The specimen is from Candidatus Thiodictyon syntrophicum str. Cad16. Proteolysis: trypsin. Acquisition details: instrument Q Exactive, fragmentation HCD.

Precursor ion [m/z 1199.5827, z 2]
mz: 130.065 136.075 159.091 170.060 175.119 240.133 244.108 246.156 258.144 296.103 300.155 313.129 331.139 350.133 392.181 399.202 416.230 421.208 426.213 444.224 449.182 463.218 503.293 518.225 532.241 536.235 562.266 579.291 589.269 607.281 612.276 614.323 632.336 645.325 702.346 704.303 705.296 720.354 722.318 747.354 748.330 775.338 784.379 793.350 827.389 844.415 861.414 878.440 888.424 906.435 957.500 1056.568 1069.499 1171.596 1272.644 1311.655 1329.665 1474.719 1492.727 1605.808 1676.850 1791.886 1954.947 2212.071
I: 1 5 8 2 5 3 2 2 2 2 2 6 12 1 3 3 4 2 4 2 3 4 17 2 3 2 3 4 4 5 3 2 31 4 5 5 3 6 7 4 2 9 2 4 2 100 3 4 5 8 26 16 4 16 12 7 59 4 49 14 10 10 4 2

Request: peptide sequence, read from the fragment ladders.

The precursor's neutral mass is 2397.151 Da, given m/z 1199.5827 and charge 2+.

y-ion series, C-terminus onward, starting at 19.018 (water plus a proton):
y1 175.119: +156.101 = R
y2 246.156: +71.037 = A
y? 503.293: +257.137 = perhaps E + K, or R + T (order unknown)
y? 632.336: +129.043 = E
y? 844.415: +212.079 = perhaps D + P (order unknown)
y? 957.500: +113.085 = L/I
y? 1056.568: +99.068 = V
y? 1171.596: +115.028 = D
y? 1272.644: +101.048 = T
y? 1329.665: +57.021 = G
y? 1492.727: +163.062 = Y
y? 1605.808: +113.081 = L/I
y? 1676.850: +71.042 = A
y? 1791.886: +115.036 = D
y? 1954.947: +163.061 = Y
y? 2212.071: +257.124 = perhaps A + W, or E + K (order unknown)
Intact peptide (MH+) less the final y ion: 186.09 = W

The b ladder begins at 1.007 (a proton) and is read from the N-terminus:
b2 244.108: +243.101 = perhaps D + Q, or E + N, or G + W (order unknown)
b3 331.139: +87.031 = S
b4 444.224: +113.085 = L/I
b5 607.281: +163.057 = Y
b6 722.318: +115.037 = D
b7 793.350: +71.032 = A
b8 906.435: +113.085 = L/I
b9 1069.499: +163.064 = Y

The complement of y 2212.071 lies 57.01 from b 244.108: G

Combined: WGSLYDALYGTDVL<gap 212.079>E<gap 257.137>AR. These steps give only the mass of each gap. L stands for leucine or isoleucine, which have the same mass.

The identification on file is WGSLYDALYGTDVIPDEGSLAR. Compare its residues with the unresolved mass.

212.079 = PD (calculated 212.080)
257.137 = GSL (calculated 257.138)
The whole peptide comes to 2397.149 Da, against 2397.151 measured.

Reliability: near certain, 99%
Peak labels:
- 844.415: y8
- 1329.665: y13
- 1492.727: y14
- 632.336: y6
- 957.500: y9
- 503.293: y5
- 1056.568: y10
- 1171.596: y11
- 1605.808: y15
- 1272.644: y12
- 331.139: b3
- 1676.850: y16
- 1791.886: y17
- 775.338: b7-H2O
- 906.435: b8
- 159.091: imm W
- 1311.655: y13-H2O
- 722.318: b6
- 313.129: b3-H2O
- 175.119: y1
- 888.424: b8-H2O
- 607.281: b5
- 704.303: b6-H2O
- 136.075: imm Y
- 426.213: b4-H2O
- 463.218: int(LYDA)
- 1069.499: b9
- 793.350: b7
- 416.230: a4
- 1954.947: y18
- 878.440: a8
- 579.291: a5
- 1474.719: y14-H2O
- 392.181: int(LYD)
- 240.133: int(GSL-H2O)
- 244.108: b2
- 246.156: y2
- 300.155: int(DAL)
- 827.389: y8-NH3
- 421.208: int(GSLY)
- 444.224: b4
- 2212.071: y21
- 258.144: int(GSL)
- 614.323: y6-H2O
- 350.133: int(YDA)